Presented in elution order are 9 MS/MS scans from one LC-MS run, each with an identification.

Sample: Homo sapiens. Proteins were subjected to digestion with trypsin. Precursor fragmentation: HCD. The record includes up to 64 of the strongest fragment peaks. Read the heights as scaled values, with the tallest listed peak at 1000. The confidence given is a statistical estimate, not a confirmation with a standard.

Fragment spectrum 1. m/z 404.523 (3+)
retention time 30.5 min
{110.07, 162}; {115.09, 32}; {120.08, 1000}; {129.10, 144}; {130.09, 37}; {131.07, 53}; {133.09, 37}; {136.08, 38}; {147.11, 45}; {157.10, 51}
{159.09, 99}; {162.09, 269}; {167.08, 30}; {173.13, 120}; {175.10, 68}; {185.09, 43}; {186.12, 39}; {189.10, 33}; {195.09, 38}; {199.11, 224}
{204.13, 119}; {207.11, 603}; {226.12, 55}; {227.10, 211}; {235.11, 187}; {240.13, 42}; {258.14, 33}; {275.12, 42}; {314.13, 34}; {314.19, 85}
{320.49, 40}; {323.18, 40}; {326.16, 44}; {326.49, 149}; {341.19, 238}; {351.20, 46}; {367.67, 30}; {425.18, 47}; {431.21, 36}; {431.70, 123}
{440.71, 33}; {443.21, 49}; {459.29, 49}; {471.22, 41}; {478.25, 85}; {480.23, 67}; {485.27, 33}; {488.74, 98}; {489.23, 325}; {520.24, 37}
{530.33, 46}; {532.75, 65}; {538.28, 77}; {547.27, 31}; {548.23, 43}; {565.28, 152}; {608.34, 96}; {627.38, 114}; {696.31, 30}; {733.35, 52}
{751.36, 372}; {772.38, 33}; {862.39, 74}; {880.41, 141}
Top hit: FSPQ[Deamidated]WSHHGK - 0.99
Bonds covered: 9 of 9 | Taxon: Homo sapiens
Fragment assignments: 110.07: immonium H; 120.08: immonium F; 129.10: y1-H2O+; 130.09: y1-NH3+; 147.11: y1+; 157.10: int(SP-CO); 159.09: immonium W; 167.08: int(SP-H2O); 185.09: int(SP); 186.12: y2-H2O+; 199.11: int(PQ[Deamidated]-CO); 204.13: y2+; 207.11: a2+; 227.10: int(PQ[Deamidated]); 235.11: b2+; 275.12: int(HH); 314.13: int(SPQ[Deamidated]); 323.18: y3-H2O+; 326.49: y8+++; 341.19: y3+; 367.67: y6-NH3++; 431.70: y7-H2O++; 440.71: y7++; 478.25: y4+; 480.23: y8-H2O++; 489.23: y8++; 532.75: y9++; 547.27: y5-H2O+; 548.23: int(WSHH); 565.28: y5+; 733.35: y6-H2O+; 751.36: y6+; 862.39: y7-H2O+; 880.41: y7+

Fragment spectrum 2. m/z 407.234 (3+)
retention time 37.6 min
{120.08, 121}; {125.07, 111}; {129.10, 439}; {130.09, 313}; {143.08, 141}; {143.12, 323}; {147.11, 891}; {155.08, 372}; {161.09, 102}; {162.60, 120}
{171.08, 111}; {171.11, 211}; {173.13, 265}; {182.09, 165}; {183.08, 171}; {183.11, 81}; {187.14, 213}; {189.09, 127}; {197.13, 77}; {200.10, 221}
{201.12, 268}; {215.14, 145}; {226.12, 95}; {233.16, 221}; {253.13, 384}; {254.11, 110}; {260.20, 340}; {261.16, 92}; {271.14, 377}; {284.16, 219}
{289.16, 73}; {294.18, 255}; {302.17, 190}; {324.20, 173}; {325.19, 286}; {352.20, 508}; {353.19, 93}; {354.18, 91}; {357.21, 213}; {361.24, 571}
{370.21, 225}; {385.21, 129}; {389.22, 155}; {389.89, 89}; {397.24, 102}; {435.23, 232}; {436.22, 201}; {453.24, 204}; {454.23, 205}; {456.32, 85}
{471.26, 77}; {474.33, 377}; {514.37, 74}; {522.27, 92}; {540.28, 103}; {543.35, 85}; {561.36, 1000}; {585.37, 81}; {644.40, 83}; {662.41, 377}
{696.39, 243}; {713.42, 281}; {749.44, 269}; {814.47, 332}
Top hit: QAAVTSTSLTIK - 0.99
Bonds covered: 10 of 11 | Taxon: Homo sapiens
Fragment assignments: 129.10: y1-H2O+; 130.09: y1-NH3+; 143.08: int(AA); 143.12: int(AV-CO); 147.11: y1+; 161.09: int(TS-CO); 171.08: int(TS-H2O); 171.11: int(AV); 173.13: int(VT-CO); 182.09: b2-H2O+; 183.08: b2-NH3+; 183.11: int(VT-H2O); 187.14: int(LT-CO); 189.09: int(TS); 197.13: int(LT-H2O); 200.10: b2+; 201.12: int(VT); 215.14: int(LT); 253.13: b3-H2O+; 254.11: b3-NH3+; 260.20: y2+; 271.14: b3+; 284.16: int(TSL-H2O); 302.17: int(TSL); 352.20: b4-H2O+; 361.24: y3+; 370.21: b4+; 453.24: b5-H2O+; 454.23: b5-NH3+; 456.32: y4-H2O+; 471.26: b5+; 474.33: y4+; 540.28: b6-H2O+; 543.35: y5-H2O+; 561.36: y5+; 644.40: y6-H2O+; 662.41: y6+; 749.44: y7+

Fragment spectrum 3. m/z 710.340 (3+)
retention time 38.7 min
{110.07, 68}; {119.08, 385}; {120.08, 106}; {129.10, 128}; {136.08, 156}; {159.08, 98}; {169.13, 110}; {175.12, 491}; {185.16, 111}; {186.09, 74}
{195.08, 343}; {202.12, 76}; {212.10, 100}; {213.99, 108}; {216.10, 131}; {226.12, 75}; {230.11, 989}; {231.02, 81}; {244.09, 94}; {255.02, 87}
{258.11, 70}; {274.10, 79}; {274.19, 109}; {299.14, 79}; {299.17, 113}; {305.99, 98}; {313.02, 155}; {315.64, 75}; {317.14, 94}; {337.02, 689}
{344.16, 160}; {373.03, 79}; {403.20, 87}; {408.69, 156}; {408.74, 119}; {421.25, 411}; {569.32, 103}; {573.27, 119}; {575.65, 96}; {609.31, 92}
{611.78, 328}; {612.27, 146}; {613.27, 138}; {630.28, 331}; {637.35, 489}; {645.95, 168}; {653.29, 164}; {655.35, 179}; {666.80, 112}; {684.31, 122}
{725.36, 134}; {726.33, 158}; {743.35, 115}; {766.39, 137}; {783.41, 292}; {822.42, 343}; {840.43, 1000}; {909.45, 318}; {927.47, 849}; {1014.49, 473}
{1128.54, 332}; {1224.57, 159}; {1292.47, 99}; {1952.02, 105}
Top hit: TQSQQGLQENSSGQSFFVR at M+1 - 0.90
Bonds covered: 14 of 18 | Taxon: Homo sapiens
Fragment assignments: 120.08: immonium F; 175.12: y1+; 186.09: int(QG); 202.12: a2+; 212.10: b2-H2O+; 216.10: int(QS); 230.11: b2+; 244.09: int(EN); 258.11: int(QE); 274.19: y2+; 299.14: b3-H2O+; 299.17: int(QGL); 317.14: b3+; 344.16: int(QSQ); 421.25: y3+; 573.27: b5+; 612.27: b6-H2O+; 630.28: b6+; 637.35: y5-H2O+; 655.35: y5+; 725.36: b7-H2O+; 726.33: b7-NH3+; 743.35: b7+; 766.39: y6-NH3+; 783.41: y6+; 822.42: y7-H2O+; 840.43: y7+; 909.45: y8-H2O+; 927.47: y8+; 1014.49: y9+; 1128.54: y10+

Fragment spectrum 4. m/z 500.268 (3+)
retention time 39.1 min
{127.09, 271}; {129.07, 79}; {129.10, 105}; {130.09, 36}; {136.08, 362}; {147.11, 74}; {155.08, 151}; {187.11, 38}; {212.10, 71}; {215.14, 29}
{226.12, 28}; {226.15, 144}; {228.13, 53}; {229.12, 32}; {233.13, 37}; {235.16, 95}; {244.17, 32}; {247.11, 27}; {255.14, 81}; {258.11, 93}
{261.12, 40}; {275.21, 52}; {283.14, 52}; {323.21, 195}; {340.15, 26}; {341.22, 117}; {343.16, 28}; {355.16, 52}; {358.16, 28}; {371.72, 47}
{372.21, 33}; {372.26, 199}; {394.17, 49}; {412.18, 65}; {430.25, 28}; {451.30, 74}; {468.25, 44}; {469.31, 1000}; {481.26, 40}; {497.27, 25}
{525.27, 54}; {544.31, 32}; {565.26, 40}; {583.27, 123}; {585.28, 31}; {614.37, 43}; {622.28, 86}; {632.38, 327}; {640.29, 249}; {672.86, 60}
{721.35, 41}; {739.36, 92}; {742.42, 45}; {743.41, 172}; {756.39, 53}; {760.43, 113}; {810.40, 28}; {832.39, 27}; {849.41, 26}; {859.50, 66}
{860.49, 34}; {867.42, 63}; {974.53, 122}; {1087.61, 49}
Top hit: GPGAELDVQYPPKK - 0.99
Bonds covered: 13 of 13 | Taxon: Homo sapiens
Fragment assignments: 127.09: a2+; 129.07: int(GA); 129.10: y1-H2O+; 130.09: y1-NH3+; 136.08: immonium Y; 147.11: y1+; 155.08: b2+; 212.10: b3+; 226.12: int(PGA); 226.15: int(PK); 228.13: int(VQ); 229.12: int(LD); 233.13: int(YP-CO); 235.16: y4++; 255.14: a4+; 258.11: int(GAE); 261.12: int(YP); 275.21: y2+; 283.14: b4+; 323.21: int(PPK); 343.16: int(DVQ); 355.16: int(PGAE); 358.16: int(ELD); 372.21: y6-NH3++; 372.26: y3+; 394.17: b5-H2O+; 412.18: b5+; 430.25: y7++; 451.30: y4-H2O+; 469.31: y4+; 481.26: y13+++; 525.27: b6+; 544.31: y9++; 583.27: int(PGAELD); 622.28: b7-H2O+; 632.38: y5+; 640.29: b7+; 672.86: y12++; 721.35: b8-H2O+; 739.36: b8+; 743.41: y6-NH3+; 760.43: y6+; 849.41: b9-H2O+; 859.50: y7+; 867.42: b9+; 974.53: y8+; 1087.61: y9+

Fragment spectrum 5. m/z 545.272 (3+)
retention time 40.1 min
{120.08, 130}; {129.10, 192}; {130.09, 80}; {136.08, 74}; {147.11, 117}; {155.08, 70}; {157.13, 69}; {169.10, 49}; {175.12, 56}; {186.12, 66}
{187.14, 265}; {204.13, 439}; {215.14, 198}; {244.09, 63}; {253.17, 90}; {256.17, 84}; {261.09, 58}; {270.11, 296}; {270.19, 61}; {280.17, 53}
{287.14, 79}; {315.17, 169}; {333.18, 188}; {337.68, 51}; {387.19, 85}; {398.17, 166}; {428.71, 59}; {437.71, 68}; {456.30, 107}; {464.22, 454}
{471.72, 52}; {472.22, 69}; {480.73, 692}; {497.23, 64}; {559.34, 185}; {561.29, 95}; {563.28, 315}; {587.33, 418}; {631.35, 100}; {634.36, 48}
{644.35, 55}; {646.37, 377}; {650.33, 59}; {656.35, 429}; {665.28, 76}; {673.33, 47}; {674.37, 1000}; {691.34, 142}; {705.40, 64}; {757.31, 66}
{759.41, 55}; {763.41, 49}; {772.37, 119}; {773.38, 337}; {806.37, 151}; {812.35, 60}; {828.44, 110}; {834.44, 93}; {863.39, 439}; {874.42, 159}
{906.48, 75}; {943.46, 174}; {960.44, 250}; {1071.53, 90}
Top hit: LRVSMSPGDQVMEGK - 0.99
Bonds covered: 12 of 14 | Taxon: Homo sapiens
Fragment assignments: 129.10: y1-H2O+; 130.09: y1-NH3+; 147.11: y1+; 155.08: int(PG); 186.12: y2-H2O+; 204.13: y2+; 244.09: int(DQ); 253.17: b2-NH3+; 261.09: int(ME); 270.11: int(PGD); 270.19: b2+; 315.17: y3-H2O+; 333.18: y3+; 337.68: b6++; 398.17: int(PGDQ); 456.30: b4+; 464.22: y4+; 471.72: y9-H2O++; 472.22: y9-NH3++; 480.73: y9++; 497.23: int(PGDQV); 559.34: a5+; 563.28: y5+; 587.33: b5+; 646.37: a6+; 656.35: b6-H2O+; 673.33: y6-H2O+; 674.37: b6+; 691.34: y6+; 806.37: y7+; 828.44: b8+; 863.39: y8+; 943.46: b9+; 960.44: y9+; 1071.53: b10+

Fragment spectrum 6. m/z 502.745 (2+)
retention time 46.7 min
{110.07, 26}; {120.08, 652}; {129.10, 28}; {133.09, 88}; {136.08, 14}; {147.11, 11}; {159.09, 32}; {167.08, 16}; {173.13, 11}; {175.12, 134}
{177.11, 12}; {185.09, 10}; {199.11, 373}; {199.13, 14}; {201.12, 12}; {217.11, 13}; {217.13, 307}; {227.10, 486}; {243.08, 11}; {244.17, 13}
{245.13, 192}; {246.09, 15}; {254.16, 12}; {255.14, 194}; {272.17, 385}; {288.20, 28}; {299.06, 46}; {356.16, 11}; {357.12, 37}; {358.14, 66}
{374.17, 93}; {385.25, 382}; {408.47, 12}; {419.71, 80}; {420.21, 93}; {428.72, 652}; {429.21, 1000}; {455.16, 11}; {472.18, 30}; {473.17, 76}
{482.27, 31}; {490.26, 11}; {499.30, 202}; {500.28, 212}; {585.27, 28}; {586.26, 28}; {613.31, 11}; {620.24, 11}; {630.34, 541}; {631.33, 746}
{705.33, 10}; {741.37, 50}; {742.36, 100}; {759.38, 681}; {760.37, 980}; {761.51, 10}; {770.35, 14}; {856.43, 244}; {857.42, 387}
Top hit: FPEMN[Deamidated]IPR - 0.98
Bonds covered: 7 of 7 | Taxon: Homo sapiens
Fragment assignments: 120.08: immonium F; 175.12: y1+; 199.11: int(PE-CO); 217.13: a2+; 227.10: int(PE); 245.13: b2+; 254.16: y2-H2O+; 255.14: y2-NH3+; 272.17: y2+; 356.16: b3-H2O+; 358.14: int(PEM); 374.17: b3+; 385.25: y3+; 420.21: y7-H2O++; 429.21: y7++; 473.17: int(PEMN[Deamidated]); 482.27: y4-H2O+; 500.28: y4+; 620.24: b5+; 631.33: y5+; 742.36: y6-H2O+; 760.37: y6+; 857.42: y7+

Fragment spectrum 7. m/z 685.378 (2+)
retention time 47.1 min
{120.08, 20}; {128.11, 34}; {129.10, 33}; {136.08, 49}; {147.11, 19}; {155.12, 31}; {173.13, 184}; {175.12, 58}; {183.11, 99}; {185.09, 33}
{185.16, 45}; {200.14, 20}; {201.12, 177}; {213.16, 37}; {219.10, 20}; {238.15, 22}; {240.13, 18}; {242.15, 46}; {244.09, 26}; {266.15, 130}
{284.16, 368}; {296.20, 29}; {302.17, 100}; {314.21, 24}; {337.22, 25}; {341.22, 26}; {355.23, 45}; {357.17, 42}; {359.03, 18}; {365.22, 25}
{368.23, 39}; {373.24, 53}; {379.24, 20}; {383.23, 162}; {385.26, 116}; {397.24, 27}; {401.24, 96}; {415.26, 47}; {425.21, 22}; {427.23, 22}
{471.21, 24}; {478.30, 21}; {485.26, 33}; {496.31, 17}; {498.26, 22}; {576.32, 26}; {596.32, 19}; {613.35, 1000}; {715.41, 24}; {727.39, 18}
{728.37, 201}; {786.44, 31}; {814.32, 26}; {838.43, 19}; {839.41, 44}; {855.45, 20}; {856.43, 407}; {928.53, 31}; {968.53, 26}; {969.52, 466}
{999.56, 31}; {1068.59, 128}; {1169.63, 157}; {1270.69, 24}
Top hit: VTTVIQN[Deamidated]PMPIR - 0.98
Bonds covered: 9 of 11 | Taxon: Homo sapiens
Fragment assignments: 173.13: a2+; 175.12: y1+; 183.11: b2-H2O+; 185.16: int(VI-CO); 201.12: b2+; 213.16: int(VI); 242.15: int(IQ); 244.09: int(QN[Deamidated]); 284.16: b3-H2O+; 296.20: int(TVI-H2O); 302.17: b3+; 314.21: int(TVI); 341.22: int(VIQ); 357.17: int(IQN[Deamidated]); 368.23: y3-NH3+; 373.24: a4+; 383.23: b4-H2O+; 385.26: y3+; 401.24: b4+; 415.26: int(TTVI); 485.26: y8++; 496.31: b5-H2O+; 576.32: y10-H2O++; 613.35: y5+; 728.37: y6+; 839.41: y7-NH3+; 856.43: y7+; 969.52: y8+; 1068.59: y9+; 1169.63: y10+; 1270.69: y11+

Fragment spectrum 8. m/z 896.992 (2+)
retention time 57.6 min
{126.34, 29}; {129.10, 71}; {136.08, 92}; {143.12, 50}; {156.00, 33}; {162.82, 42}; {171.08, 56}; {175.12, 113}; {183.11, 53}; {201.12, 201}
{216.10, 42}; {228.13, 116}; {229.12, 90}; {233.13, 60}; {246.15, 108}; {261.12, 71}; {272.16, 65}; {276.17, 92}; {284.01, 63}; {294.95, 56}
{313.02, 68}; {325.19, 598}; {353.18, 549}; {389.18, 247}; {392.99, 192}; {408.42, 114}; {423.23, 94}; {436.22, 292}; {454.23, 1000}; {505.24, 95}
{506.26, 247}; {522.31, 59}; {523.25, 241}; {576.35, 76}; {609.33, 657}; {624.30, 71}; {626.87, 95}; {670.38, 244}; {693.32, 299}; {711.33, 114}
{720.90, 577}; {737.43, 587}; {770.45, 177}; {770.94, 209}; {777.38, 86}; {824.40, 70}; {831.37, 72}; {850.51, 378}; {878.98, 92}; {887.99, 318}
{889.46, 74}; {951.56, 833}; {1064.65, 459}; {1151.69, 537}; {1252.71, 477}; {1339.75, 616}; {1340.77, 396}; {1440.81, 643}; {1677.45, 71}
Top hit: [Gln->pyro-Glu]-QAAVTSTSLTIKSVFTR - 0.99
Bonds covered: 14 of 16 | Taxon: Homo sapiens
Fragment assignments: 175.12: y1+; 183.11: int(VT-H2O); 201.12: int(VT); 272.16: int(AVT); 276.17: y2+; 325.19: a4+; 353.18: b4+; 423.23: y3+; 436.22: b5-H2O+; 454.23: b5+; 522.31: y4+; 523.25: b6-H2O+; 576.35: y10++; 609.33: y5+; 624.30: b7-H2O+; 626.87: y11++; 670.38: y12++; 711.33: b8-H2O+; 720.90: y13++; 737.43: y6+; 770.45: y14++; 770.94: y14++ M+1; 824.40: b9-H2O+; 850.51: y7+; 887.99: prec-H2O++; 951.56: y8+; 1064.65: y9+; 1151.69: y10+; 1252.71: y11+; 1339.75: y12+; 1440.81: y13+

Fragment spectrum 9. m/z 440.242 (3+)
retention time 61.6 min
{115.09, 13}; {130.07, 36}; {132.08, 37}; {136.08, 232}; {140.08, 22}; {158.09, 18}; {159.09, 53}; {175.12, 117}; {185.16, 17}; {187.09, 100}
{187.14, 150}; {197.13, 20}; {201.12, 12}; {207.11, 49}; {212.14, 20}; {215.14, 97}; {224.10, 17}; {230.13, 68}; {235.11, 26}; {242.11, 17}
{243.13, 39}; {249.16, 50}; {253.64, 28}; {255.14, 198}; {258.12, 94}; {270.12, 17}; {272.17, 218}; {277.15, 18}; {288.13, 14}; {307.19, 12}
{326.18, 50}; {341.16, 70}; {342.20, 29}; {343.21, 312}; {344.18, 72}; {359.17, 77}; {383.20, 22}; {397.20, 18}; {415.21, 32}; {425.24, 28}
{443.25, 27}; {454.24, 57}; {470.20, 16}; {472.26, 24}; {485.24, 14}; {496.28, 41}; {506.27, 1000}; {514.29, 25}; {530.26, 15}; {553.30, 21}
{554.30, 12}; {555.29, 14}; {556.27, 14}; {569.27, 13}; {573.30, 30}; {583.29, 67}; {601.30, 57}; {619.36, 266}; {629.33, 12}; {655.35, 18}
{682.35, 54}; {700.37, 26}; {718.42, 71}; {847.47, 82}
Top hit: AWTLEVLYAPR - 0.99
Bonds covered: 9 of 10 | Taxon: Homo sapiens
Fragment assignments: 136.08: immonium Y; 158.09: y1-NH3+; 159.09: immonium W; 175.12: y1+; 187.14: int(TL-CO); 197.13: int(TL-H2O); 207.11: int(YA-CO); 215.14: int(TL); 230.13: a2+; 235.11: int(YA); 243.13: int(LE); 249.16: int(LY-CO); 253.64: y4++; 255.14: y2-NH3+; 258.12: b2+; 270.12: int(WT-H2O); 272.17: y2+; 277.15: int(LY); 288.13: int(WT); 341.16: b3-H2O+; 342.20: int(LEV); 343.21: y3+; 344.18: int(TLE); 359.17: b3+; 443.25: int(TLEV); 454.24: b4-H2O+; 472.26: b4+; 506.27: y4+; 530.26: int(WTLE); 573.30: a5+; 583.29: b5-H2O+; 601.30: b5+; 619.36: y5+; 682.35: b6-H2O+; 700.37: b6+; 718.42: y6+; 847.47: y7+